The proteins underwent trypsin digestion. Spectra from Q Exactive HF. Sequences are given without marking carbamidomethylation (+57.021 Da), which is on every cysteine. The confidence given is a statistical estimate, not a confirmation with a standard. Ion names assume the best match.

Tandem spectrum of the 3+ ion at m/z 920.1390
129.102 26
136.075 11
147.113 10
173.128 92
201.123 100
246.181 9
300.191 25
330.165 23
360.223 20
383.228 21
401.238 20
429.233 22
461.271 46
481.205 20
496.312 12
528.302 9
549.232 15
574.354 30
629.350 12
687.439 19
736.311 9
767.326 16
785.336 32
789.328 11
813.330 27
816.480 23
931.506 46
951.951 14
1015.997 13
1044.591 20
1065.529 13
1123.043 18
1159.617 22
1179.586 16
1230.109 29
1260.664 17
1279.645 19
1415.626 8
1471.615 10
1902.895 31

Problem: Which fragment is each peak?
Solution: 147.11 y1; 246.18 y2; 360.22 y3; 461.27 y4; 574.35 y5; 687.44 y6; 816.48 y7; 931.51 y8; 1044.59 y9; 1159.62 y10; 1260.66 y11; 1902.90 y16; 951.95 y16++; 1016.00 y17++; 1065.53 y18++; 1123.04 y19++; 1179.59 y20++; 1230.11 y21++; 1279.65 y22++; 201.12 b2; 300.19 b3; 401.24 b4; 629.35 b6; 129.10 y1-H2O; 383.23 b4-H2O; 496.31 b5-H2O; 173.13 a2; 330.17 internal TLD; 429.23 internal VTLD

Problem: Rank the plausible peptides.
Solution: SIVTLDVKPWDDETDLDELLTNVK
Reliability: 0.99
Not ruled out: -

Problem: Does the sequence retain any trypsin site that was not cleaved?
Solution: There are none.